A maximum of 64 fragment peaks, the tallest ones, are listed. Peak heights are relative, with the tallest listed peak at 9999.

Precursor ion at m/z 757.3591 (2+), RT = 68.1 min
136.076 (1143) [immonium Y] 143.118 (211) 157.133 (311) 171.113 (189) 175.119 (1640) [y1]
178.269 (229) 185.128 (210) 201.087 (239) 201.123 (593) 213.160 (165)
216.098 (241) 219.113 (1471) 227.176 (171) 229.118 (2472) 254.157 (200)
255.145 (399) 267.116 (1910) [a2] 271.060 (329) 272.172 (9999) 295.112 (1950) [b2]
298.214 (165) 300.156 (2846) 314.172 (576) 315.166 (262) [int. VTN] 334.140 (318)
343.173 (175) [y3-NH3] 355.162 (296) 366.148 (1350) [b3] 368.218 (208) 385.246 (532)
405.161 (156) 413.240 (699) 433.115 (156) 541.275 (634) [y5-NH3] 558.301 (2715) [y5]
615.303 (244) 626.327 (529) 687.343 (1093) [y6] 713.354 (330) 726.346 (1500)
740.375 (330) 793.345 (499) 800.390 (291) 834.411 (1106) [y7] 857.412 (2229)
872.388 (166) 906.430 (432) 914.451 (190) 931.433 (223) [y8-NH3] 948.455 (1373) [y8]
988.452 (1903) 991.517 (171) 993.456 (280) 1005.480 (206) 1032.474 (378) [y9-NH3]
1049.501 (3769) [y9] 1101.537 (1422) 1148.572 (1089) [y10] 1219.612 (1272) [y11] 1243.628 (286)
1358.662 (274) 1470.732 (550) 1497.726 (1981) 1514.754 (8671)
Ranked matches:
#1 YMAVTNFEPTNAR (99%)
Formula: C66H100N18O21S | Theoretical neutral mass: 1512.7031 Da | Cleavages seen: 8 of 12 | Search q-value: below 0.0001 | Protein match: Aminopeptidase N-like N-terminal domain-containing protein (g.35554, A0A1B6H0R3) | Protein positions: 143-155 | Measured neutral mass: 1512.704 Da | Order not fixed by the main ion series: Y1-M2, P9-A12

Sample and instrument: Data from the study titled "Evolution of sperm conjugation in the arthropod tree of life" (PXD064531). Sample details: organism: Cuerna striata; material: spermatostyles (pooled from several males); extract: SDS-PAGE gel slice, in-gel tryptic digest; fraction: gel slice 2. The protein sample was treated with trypsin for digestion. Instrument | Orbitrap Fusion Lumos.